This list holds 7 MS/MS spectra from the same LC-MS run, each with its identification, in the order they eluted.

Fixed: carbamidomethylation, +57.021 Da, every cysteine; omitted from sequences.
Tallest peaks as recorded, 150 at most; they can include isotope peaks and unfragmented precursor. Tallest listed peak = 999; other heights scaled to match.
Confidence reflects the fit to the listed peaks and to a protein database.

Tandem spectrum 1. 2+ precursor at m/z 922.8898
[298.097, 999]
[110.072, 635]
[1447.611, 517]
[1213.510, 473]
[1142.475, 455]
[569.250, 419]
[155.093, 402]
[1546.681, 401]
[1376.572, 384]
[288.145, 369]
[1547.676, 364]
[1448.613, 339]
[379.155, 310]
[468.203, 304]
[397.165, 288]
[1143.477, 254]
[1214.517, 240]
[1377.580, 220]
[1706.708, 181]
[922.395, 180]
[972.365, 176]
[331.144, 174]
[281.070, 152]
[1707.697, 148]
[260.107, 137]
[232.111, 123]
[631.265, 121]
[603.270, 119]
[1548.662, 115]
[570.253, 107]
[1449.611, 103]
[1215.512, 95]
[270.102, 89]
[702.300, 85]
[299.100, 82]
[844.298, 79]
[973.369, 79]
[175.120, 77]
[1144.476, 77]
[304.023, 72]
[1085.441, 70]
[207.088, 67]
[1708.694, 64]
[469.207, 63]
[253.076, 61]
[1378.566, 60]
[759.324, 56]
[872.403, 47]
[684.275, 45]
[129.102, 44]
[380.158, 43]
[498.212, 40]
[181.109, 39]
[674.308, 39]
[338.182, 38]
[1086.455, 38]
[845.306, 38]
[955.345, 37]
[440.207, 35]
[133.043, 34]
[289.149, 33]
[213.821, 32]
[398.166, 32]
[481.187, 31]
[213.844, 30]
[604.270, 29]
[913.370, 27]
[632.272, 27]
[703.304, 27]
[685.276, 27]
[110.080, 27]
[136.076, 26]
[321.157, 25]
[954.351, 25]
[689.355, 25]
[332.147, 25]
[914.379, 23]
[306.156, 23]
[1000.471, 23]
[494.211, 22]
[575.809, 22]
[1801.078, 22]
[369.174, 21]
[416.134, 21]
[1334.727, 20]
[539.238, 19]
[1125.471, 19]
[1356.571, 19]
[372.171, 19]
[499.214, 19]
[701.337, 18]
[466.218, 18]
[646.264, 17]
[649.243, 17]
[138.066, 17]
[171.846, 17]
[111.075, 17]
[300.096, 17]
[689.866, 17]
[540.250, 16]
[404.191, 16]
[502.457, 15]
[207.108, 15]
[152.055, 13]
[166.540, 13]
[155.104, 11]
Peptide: HCVAYAGIQCDACYR at M+1
Assignment confidence: confident, 99%
Species: Helicobacter cinaedi
Marked peaks: [(110.07, "Imm-H"), (111.08, "Imm-H iso1"), (133.04, "Imm-C(cam)"), (136.08, "Imm-Y"), (175.12, "y1"), (232.11, "int. CV-CO"), (260.11, "int. CV"), (270.10, "a2"), (298.10, "b2"), (299.10, "b2 iso1"), (321.16, "y2-NH3"), (331.14, "int. CVA"), (332.15, "int. CVA iso1"), (338.18, "y2"), (369.17, "a3"), (379.16, "b3-H2O"), (380.16, "b3-H2O iso1"), (397.17, "b3"), (398.17, "b3 iso1"), (440.21, "a4"), (468.20, "b4"), (469.21, "b4 iso1"), (481.19, "y3-NH3"), (498.21, "y3"), (499.21, "y3 iso1"), (569.25, "y4"), (570.25, "y4 iso1"), (603.27, "a5"), (604.27, "a5 iso1"), (631.27, "b5"), (632.27, "b5 iso1"), (674.31, "a6"), (684.28, "y5"), (685.28, "y5 iso1"), (702.30, "b6"), (703.30, "b6 iso1"), (759.32, "b7"), (844.30, "y6"), (845.31, "y6 iso1"), (872.40, "b8"), (954.35, "y7-H2O"), (955.35, "y7-NH3"), (972.37, "y7"), (973.37, "y7 iso1"), (1000.47, "b9"), (1085.44, "y8"), (1142.48, "y9"), (1143.48, "y9 iso1"), (1144.48, "y9 iso2"), (1213.51, "y10"), (1214.52, "y10 iso1"), (1215.51, "y10 iso2"), (1376.57, "y11"), (1377.58, "y11 iso1"), (1447.61, "y12"), (1448.61, "y12 iso1"), (1449.61, "y12 iso2"), (1546.68, "y13"), (1547.68, "y13 iso1"), (1706.71, "y14"), (1707.70, "y14 iso1"), (1708.69, "y14 iso2")]

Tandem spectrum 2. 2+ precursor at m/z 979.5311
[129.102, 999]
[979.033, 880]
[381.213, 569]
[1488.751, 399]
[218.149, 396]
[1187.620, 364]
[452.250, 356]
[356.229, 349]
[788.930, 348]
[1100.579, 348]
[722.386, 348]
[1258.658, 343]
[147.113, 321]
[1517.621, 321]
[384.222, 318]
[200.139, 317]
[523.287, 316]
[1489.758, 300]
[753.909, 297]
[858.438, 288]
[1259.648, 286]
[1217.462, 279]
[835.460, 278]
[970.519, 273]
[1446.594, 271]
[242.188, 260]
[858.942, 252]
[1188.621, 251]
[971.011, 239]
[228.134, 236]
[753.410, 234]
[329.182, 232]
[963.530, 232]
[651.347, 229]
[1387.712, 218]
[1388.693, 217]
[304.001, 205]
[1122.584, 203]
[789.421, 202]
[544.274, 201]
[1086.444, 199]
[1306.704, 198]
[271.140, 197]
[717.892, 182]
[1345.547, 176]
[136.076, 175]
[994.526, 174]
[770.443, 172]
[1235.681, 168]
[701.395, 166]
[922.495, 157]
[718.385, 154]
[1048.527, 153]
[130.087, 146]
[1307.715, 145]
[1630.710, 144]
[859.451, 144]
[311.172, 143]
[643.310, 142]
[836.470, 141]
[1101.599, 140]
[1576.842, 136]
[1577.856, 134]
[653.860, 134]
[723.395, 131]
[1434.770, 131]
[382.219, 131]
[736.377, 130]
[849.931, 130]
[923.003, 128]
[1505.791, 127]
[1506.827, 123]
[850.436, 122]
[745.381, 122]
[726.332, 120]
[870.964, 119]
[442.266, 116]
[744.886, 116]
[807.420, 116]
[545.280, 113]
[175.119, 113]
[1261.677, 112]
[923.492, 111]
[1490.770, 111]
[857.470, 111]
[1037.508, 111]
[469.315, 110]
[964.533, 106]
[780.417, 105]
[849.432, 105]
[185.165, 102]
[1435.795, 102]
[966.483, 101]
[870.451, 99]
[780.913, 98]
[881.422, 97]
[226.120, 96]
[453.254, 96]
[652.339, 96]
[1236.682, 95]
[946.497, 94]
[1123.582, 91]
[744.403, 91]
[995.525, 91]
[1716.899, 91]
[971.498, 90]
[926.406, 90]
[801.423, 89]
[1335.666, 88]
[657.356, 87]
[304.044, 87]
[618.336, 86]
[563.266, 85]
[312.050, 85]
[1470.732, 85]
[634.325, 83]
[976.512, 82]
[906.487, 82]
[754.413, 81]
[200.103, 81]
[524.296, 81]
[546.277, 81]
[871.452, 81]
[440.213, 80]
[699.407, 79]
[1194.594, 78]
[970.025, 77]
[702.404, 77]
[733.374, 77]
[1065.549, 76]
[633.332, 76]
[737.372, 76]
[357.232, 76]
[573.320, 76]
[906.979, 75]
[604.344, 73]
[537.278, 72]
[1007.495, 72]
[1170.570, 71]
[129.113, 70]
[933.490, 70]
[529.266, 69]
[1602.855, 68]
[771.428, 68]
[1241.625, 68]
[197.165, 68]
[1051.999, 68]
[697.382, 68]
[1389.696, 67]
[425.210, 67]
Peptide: IKNLTEASHQLAQAAYAK at M+1
Assignment confidence: confident, 99%
Species: Helicobacter cinaedi
Marked peaks: [(129.10, "y1-H2O"), (130.09, "y1-NH3"), (136.08, "Imm-Y"), (147.11, "y1"), (200.10, "int. AQ"), (200.14, "y2-H2O"), (218.15, "y2"), (228.13, "int. NL"), (242.19, "b2"), (271.14, "int. AQA"), (311.17, "int. NLT-H2O"), (329.18, "int. NLT"), (356.23, "b3"), (357.23, "b3 iso1"), (381.21, "y3"), (382.22, "y3 iso1"), (384.22, "int. LAQA"), (452.25, "y4"), (453.25, "y4 iso1"), (469.32, "b4"), (523.29, "y5"), (618.34, "b11 2+"), (634.33, "y6-NH3"), (651.35, "y6"), (653.86, "b12 2+"), (699.41, "b6"), (717.89, "b13 2+"), (722.39, "y7"), (723.40, "y7 iso1"), (736.38, "y14-NH3 2+"), (744.40, "b14-H2O 2+"), (744.89, "y14 2+"), (745.38, "y14 2+ iso1"), (753.41, "b14 2+"), (753.91, "b14 2+ iso1"), (754.41, "b14 2+ iso2"), (770.44, "b7"), (780.42, "b15-NH3 2+"), (780.91, "b15-NH3 2+ iso1"), (788.93, "b15 2+"), (801.42, "y15 2+"), (835.46, "y8"), (836.47, "y8 iso1"), (849.43, "y16-H2O 2+"), (849.93, "y16-NH3 2+"), (850.44, "y16-NH3 2+ iso1"), (857.47, "b8"), (858.44, "y16 2+"), (858.94, "y16 2+ iso1"), (859.45, "y16 2+ iso2"), (870.45, "b16 2+"), (922.50, "y17 2+"), (923.00, "y17 2+ iso1"), (946.50, "y9-NH3"), (963.53, "y9"), (964.53, "y9 iso1"), (970.03, "precursor-H2O 2+"), (970.52, "precursor-NH3 2+"), (976.51, "b9-H2O"), (979.03, "precursor 2+"), (994.53, "b9"), (995.53, "b9 iso1"), (1100.58, "y10"), (1122.58, "b10"), (1123.58, "b10 iso1"), (1170.57, "y11-NH3"), (1187.62, "y11"), (1188.62, "y11 iso1"), (1235.68, "b11"), (1236.68, "b11 iso1"), (1241.63, "y12-NH3"), (1258.66, "y12"), (1306.70, "b12"), (1307.72, "b12 iso1"), (1387.71, "y13"), (1434.77, "b13"), (1470.73, "y14-H2O"), (1488.75, "y14"), (1489.76, "y14 iso1"), (1490.77, "y14 iso2"), (1505.79, "b14"), (1576.84, "b15"), (1577.86, "b15 iso1")]

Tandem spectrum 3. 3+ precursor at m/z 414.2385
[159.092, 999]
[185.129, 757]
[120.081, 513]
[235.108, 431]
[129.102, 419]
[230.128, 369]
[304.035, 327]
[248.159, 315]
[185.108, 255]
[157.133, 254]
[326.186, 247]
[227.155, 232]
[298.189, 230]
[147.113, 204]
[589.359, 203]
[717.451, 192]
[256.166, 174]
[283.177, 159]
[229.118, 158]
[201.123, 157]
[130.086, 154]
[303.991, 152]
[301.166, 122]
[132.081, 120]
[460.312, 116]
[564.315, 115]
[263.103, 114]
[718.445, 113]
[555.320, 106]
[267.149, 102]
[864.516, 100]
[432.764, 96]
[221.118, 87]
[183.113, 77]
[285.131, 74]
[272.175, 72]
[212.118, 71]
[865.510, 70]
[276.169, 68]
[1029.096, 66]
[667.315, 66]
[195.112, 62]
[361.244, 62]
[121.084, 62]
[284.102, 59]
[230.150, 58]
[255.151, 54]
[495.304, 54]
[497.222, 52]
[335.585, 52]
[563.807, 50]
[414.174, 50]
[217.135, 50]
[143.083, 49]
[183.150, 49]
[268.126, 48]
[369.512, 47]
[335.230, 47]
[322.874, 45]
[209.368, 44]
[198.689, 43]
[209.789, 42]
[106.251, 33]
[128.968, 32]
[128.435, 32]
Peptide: IDFFKEVITK at M+1
Assignment confidence: confident, 99%
Species: Helicobacter cinaedi
Marked peaks: [(120.08, "Imm-F"), (121.08, "Imm-F iso1"), (129.10, "y1-H2O"), (130.09, "y1-NH3"), (147.11, "y1"), (201.12, "a2"), (229.12, "b2"), (230.15, "y2-H2O"), (248.16, "y2"), (361.24, "y3"), (432.76, "y7 2+"), (460.31, "y4"), (563.81, "y9 2+"), (589.36, "y5"), (717.45, "y6"), (864.52, "y7")]

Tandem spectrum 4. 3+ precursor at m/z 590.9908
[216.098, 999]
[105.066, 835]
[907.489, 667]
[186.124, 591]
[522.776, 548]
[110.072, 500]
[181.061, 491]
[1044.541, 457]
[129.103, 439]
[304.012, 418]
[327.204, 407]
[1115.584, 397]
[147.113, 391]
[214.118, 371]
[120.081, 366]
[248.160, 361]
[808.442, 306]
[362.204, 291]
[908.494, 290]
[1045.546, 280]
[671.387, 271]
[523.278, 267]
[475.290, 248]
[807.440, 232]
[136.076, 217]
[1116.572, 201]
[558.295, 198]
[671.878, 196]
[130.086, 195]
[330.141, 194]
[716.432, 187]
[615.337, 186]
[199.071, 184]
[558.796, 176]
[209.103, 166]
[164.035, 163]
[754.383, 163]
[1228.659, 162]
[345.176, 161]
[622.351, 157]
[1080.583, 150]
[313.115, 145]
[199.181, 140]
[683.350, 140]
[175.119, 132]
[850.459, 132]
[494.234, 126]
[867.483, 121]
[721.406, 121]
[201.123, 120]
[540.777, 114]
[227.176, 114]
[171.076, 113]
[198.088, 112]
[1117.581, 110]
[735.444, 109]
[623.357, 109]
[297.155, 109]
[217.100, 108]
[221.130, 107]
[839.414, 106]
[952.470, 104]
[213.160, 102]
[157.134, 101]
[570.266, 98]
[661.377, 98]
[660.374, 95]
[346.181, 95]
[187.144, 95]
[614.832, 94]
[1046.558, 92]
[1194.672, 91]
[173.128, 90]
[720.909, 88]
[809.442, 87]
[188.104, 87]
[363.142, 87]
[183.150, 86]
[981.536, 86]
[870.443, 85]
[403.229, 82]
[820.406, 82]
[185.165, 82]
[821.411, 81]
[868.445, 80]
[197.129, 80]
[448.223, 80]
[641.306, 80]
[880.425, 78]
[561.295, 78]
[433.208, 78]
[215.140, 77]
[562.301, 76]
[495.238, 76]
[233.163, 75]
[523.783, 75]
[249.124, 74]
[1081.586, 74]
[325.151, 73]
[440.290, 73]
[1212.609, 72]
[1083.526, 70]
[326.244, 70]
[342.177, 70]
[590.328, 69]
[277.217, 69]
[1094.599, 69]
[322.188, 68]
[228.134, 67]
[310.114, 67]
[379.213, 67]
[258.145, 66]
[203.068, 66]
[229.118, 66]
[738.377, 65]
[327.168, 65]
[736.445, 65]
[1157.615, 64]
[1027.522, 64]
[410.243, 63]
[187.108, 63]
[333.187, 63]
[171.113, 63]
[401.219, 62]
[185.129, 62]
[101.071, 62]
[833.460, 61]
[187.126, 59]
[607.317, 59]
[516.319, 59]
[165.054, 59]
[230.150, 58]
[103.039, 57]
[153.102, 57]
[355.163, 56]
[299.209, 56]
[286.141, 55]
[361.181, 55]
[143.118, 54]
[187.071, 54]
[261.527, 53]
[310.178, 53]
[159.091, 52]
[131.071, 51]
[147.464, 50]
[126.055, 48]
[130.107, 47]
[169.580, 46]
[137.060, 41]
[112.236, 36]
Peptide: SQNVLLAHGDLFLNTK at M+1
Assignment confidence: confident, 99%
Species: Helicobacter cinaedi
Marked peaks: [(101.07, "Imm-Q"), (110.07, "Imm-H"), (120.08, "Imm-F"), (129.10, "y1-H2O"), (130.09, "y1-NH3"), (130.11, "y1-H2O iso1"), (147.11, "y1"), (157.13, "int. LA-CO"), (185.13, "int. LA"), (185.17, "int. VL-CO"), (186.12, "int. NV-CO"), (187.13, "int. NV-CO iso1"), (188.10, "a2"), (198.09, "b2-H2O"), (199.07, "b2-NH3"), (199.18, "int. LL-CO"), (201.12, "int. DL-CO"), (209.10, "int. AH"), (213.16, "int. VL"), (214.12, "int. NV"), (216.10, "b2"), (217.10, "b2 iso1"), (227.18, "int. LL"), (228.13, "int. LN"), (229.12, "int. DL"), (230.15, "y2-H2O"), (248.16, "y2"), (286.14, "int. GDL"), (310.11, "int. HGD"), (313.12, "b3-NH3"), (322.19, "int. LAH"), (326.24, "int. VLL"), (327.20, "int. NVL"), (330.14, "b3"), (342.18, "int. QNV"), (345.18, "y3-NH3"), (362.20, "y3"), (433.21, "int. GDLF"), (440.29, "int. NVLL"), (475.29, "y4"), (522.78, "y9 2+"), (523.28, "y9 2+ iso1"), (523.78, "y9 2+ iso2"), (558.30, "y10 2+"), (558.80, "y10 2+ iso1"), (614.83, "y11 2+"), (615.34, "y11 2+ iso1"), (622.35, "y5"), (623.36, "y5 iso1"), (671.39, "y12 2+"), (720.91, "y13 2+"), (721.41, "y13 2+ iso1"), (735.44, "y6"), (736.45, "y6 iso1"), (833.46, "y15-NH3 2+"), (850.46, "y7"), (907.49, "y8"), (908.49, "y8 iso1"), (1027.52, "y9-NH3"), (1044.54, "y9"), (1045.55, "y9 iso1"), (1046.56, "y9 iso2"), (1115.58, "y10"), (1228.66, "y11")]

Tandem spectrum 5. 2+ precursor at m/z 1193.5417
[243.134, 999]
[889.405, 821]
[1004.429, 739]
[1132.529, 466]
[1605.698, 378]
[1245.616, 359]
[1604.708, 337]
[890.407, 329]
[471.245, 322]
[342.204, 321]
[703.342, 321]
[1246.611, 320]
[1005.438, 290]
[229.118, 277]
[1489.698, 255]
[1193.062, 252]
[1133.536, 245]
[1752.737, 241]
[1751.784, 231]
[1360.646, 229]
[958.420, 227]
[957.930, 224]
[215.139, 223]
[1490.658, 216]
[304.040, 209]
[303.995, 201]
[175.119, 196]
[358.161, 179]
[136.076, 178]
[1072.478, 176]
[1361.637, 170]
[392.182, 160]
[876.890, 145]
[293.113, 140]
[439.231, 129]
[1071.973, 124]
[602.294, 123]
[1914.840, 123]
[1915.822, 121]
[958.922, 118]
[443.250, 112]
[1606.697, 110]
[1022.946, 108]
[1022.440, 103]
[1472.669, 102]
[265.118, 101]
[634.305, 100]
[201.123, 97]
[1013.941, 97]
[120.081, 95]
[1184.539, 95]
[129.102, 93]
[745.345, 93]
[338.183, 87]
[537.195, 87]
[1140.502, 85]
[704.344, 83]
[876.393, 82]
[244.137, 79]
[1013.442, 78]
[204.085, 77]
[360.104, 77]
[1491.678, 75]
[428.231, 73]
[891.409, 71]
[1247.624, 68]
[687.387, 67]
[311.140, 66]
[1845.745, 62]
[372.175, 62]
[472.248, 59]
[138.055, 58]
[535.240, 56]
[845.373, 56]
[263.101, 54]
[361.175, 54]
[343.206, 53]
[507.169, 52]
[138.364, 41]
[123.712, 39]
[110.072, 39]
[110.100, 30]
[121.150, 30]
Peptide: LEVEYFDEDLKDGETYTYR at M+1
Assignment confidence: confident, 99%
Species: Helicobacter cinaedi
Marked peaks: [(120.08, "Imm-F"), (136.08, "Imm-Y"), (175.12, "y1"), (201.12, "int. EV-CO"), (215.14, "a2"), (229.12, "int. EV"), (243.13, "b2"), (244.14, "b2 iso1"), (263.10, "int. FD"), (265.12, "int. TY"), (293.11, "int. EY"), (311.14, "int. YF"), (338.18, "y2"), (342.20, "b3"), (343.21, "b3 iso1"), (358.16, "int. EVE"), (360.10, "int. DED"), (392.18, "int. VEY"), (439.23, "y3"), (443.25, "a4"), (471.25, "b4"), (472.25, "b4 iso1"), (507.17, "int. FDED"), (602.29, "y4"), (634.31, "b5"), (703.34, "y5"), (704.34, "y5 iso1"), (745.35, "y12 2+"), (876.39, "y14 2+"), (876.89, "y14 2+ iso1"), (889.41, "y7"), (890.41, "y7 iso1"), (891.41, "y7 iso2"), (957.93, "y15 2+"), (1004.43, "y8"), (1005.44, "y8 iso1"), (1013.44, "y16-H2O 2+"), (1013.94, "y16-H2O 2+ iso1"), (1022.44, "y16 2+"), (1022.95, "y16 2+ iso1"), (1071.97, "y17 2+"), (1072.48, "y17 2+ iso1"), (1132.53, "y9"), (1133.54, "y9 iso1"), (1184.54, "precursor-NH3 2+"), (1245.62, "y10"), (1246.61, "y10 iso1"), (1247.62, "y10 iso2"), (1360.65, "y11"), (1472.67, "y12-NH3"), (1489.70, "y12"), (1604.71, "y13"), (1605.70, "y13 iso1"), (1606.70, "y13 iso2"), (1751.78, "y14"), (1914.84, "y15")]

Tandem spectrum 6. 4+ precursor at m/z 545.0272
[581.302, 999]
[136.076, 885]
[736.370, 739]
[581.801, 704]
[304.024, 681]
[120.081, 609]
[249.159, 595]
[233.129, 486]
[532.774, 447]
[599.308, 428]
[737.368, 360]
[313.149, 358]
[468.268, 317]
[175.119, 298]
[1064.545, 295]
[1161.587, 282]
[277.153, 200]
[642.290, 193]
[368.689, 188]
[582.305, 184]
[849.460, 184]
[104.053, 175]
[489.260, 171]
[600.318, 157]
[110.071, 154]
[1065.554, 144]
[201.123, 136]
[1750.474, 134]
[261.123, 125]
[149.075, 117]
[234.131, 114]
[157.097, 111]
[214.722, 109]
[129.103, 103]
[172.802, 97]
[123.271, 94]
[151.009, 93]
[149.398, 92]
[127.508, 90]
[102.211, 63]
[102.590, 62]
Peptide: YILSMFPYPSGAIHMGHVR at M+1
Assignment confidence: confident, 99%
Species: Helicobacter cinaedi
Marked peaks: [(104.05, "Imm-M"), (110.07, "Imm-H"), (120.08, "Imm-F"), (136.08, "Imm-Y"), (175.12, "y1"), (201.12, "int. LS"), (233.13, "int. PY-CO"), (234.13, "int. PY-CO iso1"), (249.16, "a2"), (261.12, "int. PY"), (277.15, "b2"), (313.15, "int. PSGA"), (368.69, "y6 2+"), (468.27, "y4"), (489.26, "y9 2+"), (532.77, "y10 2+"), (581.30, "y11 2+"), (581.80, "y11 2+ iso1"), (582.31, "y11 2+ iso2"), (599.31, "y5"), (736.37, "y6"), (737.37, "y6 iso1"), (849.46, "y7"), (1064.55, "y10"), (1065.55, "y10 iso1"), (1161.59, "y11")]

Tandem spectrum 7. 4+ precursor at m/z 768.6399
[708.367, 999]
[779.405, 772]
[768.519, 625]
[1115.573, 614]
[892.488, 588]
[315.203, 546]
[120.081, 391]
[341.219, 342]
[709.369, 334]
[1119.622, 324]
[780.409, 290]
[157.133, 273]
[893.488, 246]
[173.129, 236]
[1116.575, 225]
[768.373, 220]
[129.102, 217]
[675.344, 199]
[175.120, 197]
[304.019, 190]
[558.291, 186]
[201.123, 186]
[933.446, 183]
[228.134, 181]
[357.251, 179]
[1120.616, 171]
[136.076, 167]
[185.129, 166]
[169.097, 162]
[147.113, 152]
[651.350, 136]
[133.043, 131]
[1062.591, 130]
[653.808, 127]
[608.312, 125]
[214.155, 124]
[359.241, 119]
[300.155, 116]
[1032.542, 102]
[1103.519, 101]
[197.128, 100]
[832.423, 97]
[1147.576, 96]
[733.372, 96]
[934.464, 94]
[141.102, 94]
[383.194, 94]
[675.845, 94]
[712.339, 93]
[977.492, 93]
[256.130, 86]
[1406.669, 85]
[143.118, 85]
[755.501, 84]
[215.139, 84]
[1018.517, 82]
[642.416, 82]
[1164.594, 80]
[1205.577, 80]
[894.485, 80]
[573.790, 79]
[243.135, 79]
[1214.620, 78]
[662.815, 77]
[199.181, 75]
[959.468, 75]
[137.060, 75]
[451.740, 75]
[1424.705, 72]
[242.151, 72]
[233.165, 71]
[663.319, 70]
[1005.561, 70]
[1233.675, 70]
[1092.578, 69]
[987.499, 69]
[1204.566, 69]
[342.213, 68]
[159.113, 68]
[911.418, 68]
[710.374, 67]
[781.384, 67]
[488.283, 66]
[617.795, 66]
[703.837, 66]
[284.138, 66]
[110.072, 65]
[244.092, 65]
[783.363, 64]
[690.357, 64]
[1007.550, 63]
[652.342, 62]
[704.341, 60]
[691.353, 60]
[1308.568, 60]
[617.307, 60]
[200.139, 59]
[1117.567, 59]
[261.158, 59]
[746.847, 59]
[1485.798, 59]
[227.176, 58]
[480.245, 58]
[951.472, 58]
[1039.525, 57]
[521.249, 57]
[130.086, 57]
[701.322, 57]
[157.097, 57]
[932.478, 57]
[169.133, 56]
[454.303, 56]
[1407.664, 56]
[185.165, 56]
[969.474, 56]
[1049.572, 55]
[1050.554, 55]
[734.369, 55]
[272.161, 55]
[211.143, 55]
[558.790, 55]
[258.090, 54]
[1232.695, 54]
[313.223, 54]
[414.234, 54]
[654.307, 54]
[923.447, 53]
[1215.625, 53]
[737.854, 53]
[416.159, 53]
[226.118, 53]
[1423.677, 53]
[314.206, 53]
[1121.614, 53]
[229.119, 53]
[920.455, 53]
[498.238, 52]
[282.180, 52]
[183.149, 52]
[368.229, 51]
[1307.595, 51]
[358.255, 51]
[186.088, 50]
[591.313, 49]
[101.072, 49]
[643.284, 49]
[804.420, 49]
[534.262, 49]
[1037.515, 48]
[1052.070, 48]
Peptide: QILESHIEVDCVCSPALGGILAGYELAR at M+1
Assignment confidence: confident, 99%
Species: Helicobacter cinaedi
Marked peaks: [(101.07, "a1"), (110.07, "Imm-H"), (133.04, "Imm-C(cam)"), (136.08, "Imm-Y"), (175.12, "y1"), (214.16, "a2"), (228.13, "int. LGG"), (242.15, "b2"), (256.13, "int. SPA"), (282.18, "int. PAL"), (341.22, "int. LGGI"), (342.21, "y3-NH3"), (359.24, "y3"), (416.16, "int. CSPA"), (488.28, "y4"), (573.79, "b10-H2O 2+"), (651.35, "y5"), (653.81, "b11-H2O 2+"), (654.31, "b11-H2O 2+ iso1"), (662.82, "b11 2+"), (663.32, "b11 2+ iso1"), (690.36, "b6-H2O"), (703.84, "b12-NH3 2+"), (704.34, "b12-NH3 2+ iso1"), (708.37, "b6"), (709.37, "b6 iso1"), (710.37, "b6 iso2"), (712.34, "b12 2+"), (779.41, "y7"), (780.41, "y7 iso1"), (783.36, "b13-H2O 2+"), (804.42, "b7-NH3"), (892.49, "y8"), (893.49, "y8 iso1"), (894.49, "y8 iso2"), (911.42, "b16-NH3 2+"), (932.48, "b8-H2O"), (1005.56, "y9"), (1032.54, "b9-NH3"), (1049.57, "b9"), (1062.59, "y10"), (1119.62, "y11"), (1120.62, "y11 iso1"), (1121.61, "y11 iso2"), (1147.58, "b10-NH3"), (1164.59, "b10"), (1232.70, "y12"), (1307.60, "b11-NH3"), (1406.67, "b12-NH3"), (1407.66, "b12-NH3 iso1"), (1423.68, "b12")]

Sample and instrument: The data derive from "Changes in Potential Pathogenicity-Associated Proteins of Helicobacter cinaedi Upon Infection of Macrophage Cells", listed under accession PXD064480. This one is from Helicobacter cinaedi CCUG 18818 = ATCC BAA-847. Conditions of this sample: strain: ATCC BAA-847. The proteins had been digested by trypsin. The experiment used Q Exactive HF as its mass spectrometer.